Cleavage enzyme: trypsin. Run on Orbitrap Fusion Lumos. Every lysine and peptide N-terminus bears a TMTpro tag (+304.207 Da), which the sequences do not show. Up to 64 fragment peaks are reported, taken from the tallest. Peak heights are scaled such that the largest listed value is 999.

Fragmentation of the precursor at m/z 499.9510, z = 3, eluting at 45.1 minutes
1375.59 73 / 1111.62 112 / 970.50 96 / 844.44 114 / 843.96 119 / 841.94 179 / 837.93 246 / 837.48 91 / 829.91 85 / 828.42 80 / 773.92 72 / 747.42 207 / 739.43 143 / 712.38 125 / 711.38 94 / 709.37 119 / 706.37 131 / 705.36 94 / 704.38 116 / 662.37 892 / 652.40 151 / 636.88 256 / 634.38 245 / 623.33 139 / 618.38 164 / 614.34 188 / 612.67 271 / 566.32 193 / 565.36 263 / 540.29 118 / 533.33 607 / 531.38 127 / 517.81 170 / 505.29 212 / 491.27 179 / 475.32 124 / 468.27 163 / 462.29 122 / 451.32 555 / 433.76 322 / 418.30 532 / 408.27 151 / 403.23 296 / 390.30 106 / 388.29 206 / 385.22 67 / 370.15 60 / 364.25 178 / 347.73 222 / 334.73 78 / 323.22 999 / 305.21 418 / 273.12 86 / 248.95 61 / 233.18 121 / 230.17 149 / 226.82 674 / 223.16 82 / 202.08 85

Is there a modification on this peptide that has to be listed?
No, none.

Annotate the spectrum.
y1 451.32; y2 565.36; y3 652.40; y4 739.43; b1 418.30; b2 533.33; b3 662.37; a1 390.30; a3 634.38; whole tag 305.21

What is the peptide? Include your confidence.
LDEPSSNK (prob. 99%)